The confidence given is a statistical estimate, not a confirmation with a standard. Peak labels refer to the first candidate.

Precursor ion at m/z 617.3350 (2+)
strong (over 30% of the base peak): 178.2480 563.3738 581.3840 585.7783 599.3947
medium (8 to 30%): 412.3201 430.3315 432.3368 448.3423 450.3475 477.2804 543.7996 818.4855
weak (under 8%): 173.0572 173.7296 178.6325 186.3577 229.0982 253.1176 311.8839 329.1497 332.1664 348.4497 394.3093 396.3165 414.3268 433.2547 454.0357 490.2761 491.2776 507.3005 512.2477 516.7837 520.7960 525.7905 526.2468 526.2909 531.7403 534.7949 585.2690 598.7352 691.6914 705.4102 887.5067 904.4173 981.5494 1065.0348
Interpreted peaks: 253.1176 (y2+ +SF); 433.2547 (b3+ +RLY); 490.2761 (b4+ +G); 818.4855 (b7+ +KSL); 981.5494 (b8+ +Y); 491.2776 (b8++); 534.7949 (b9++ +S); 525.7905 (b9-H2O++); 526.2909 (b9-H2O++ 13C)
Likeliest peptide: RLYGKSLYSF
Confidence: 90%
Other possibilities: none
Modifications: none
Molecular formula: C59H88N14O15
Calculated mass: 1232.6554 Da
Precursor mass error: +0.1 ppm
Matched intensity: 10%
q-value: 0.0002
Protein: Annexin A4 (ANXA4, P09525)
Location: 289-298
Order not fixed by the main ion series: R1-Y3, K5-L7

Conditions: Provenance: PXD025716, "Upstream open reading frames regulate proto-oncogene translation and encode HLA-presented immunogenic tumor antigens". The sample was obtained from Homo sapiens. Conditions of this sample: material: CD34-enriched hematopoietic progenitor cells from mobilized blood; clinical group: benign (no hematological malignancy); extract: HLA class I peptides (W6/32 immunoaffinity); method: nano-LC-MS/MS, Orbitrap Fusion Lumos, CID, positive. Peptides analyzed as is, no protease digest. Tandem mass spectra were obtained by CID.